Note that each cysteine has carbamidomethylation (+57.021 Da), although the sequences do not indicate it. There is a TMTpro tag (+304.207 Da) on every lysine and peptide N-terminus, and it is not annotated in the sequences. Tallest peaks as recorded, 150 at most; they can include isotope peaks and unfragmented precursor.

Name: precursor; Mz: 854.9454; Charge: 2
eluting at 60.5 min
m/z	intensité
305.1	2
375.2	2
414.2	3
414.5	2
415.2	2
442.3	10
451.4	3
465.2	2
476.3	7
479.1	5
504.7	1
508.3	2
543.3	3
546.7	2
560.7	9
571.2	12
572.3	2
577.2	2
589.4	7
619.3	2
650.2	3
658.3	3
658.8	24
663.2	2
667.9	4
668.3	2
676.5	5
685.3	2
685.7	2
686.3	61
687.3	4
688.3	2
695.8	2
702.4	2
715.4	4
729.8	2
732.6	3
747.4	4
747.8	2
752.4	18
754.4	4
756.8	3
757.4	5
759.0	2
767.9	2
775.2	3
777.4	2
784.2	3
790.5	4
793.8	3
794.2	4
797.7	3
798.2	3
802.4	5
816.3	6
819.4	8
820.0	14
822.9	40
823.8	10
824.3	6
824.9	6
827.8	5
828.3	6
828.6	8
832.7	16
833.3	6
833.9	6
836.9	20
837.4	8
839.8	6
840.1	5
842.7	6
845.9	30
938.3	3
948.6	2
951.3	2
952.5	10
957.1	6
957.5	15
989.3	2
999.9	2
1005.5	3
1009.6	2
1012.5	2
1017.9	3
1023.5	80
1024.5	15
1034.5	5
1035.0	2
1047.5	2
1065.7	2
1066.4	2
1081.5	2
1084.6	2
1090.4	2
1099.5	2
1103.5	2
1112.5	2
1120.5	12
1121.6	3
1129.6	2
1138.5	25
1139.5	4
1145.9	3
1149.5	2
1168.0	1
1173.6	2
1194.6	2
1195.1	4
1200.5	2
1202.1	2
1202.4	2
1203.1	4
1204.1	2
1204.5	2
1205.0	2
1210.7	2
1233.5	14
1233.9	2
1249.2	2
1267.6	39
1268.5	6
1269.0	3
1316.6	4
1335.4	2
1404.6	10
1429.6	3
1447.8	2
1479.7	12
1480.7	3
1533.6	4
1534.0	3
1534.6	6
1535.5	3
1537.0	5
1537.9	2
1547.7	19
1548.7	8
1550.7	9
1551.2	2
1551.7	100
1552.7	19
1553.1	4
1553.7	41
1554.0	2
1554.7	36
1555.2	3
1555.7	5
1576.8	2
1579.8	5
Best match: HEDAAEYLTLSR (near certain, 99%)
Backbone bonds with an ion: 8 of 11
Species: Streptomyces formicae
Neutral mass: 1707.876 Da
Order taken from the database: A5-E6, L10-R12
Identified fragments:
- 375.2: y_3
- 414.2: a_1
- 442.3: b_1
- 476.3: y_4
- 543.3: a_2
- 560.7: b_7²⁺ or y_10-H2O²⁺
- 571.2: b_2
- 589.4: y_5
- 658.3: a_3
- 686.3: b_3
- 687.3: b_3 iso1
- 752.4: y_6
- 757.4: b_4
- 845.9: prec-H2O²⁺
- 952.5: y_8
- 957.5: b_6
- 1005.5: y_9-H2O
- 1023.5: y_9
- 1024.5: y_9 iso1
- 1120.5: b_7
- 1138.5: y_10
- 1139.5: y_10 iso1
- 1233.5: b_8
- 1267.6: y_11
- 1268.5: y_11 iso1
- 1316.6: b_9-H2O
- 1429.6: b_10-H2O

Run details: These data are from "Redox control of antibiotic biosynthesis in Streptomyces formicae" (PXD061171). Species: Streptomyces formicae. Sample conditions: material: whole-cell biomass; medium: SFM agar; time: 5 days growth. Proteins were digested with trypsin. The instrument in this experiment was Orbitrap Eclipse; ions were fragmented by CID. Low-resolution MS/MS; allow 0.5 m/z on fragment masses.